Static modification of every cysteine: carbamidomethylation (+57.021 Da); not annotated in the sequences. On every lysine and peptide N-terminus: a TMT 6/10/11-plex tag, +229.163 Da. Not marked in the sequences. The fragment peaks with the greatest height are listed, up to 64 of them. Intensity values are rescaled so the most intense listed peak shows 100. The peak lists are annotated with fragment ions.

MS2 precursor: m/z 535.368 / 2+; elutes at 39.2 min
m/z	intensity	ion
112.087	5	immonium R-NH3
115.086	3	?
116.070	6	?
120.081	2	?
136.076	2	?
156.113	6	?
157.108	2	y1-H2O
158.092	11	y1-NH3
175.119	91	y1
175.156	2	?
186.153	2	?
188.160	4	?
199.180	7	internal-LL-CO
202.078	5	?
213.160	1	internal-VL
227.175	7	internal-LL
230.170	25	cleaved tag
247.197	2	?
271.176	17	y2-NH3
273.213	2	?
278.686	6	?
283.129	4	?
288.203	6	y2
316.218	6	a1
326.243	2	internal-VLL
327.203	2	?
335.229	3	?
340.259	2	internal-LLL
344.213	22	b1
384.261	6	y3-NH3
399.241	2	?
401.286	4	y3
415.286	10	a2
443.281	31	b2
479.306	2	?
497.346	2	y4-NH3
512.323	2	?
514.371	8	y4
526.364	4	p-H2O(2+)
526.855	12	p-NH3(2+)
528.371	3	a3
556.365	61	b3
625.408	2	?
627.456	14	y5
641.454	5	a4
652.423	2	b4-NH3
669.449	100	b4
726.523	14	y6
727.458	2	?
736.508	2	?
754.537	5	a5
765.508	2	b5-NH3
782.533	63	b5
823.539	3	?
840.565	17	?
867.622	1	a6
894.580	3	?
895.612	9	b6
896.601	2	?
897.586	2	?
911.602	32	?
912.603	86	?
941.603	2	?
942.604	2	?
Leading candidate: NVLLLIR
Match confidence: near certain
Modifications: only the fixed ones | Formula: C47[13C]4H93N12[15N]O11 | Calculated monoisotopic mass: 1068.7222 Da | Share of listed intensity explained: 73% | Backbone bonds with an ion: 6 of 6

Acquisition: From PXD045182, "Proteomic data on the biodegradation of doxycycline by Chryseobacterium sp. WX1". Organism: Chryseobacterium sp. P567. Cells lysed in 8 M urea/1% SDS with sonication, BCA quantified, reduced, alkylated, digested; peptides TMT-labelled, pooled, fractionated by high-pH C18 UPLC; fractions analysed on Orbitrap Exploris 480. Digestion protease: trypsin. The instrument in this experiment was Orbitrap Exploris 480; ions were fragmented by HCD.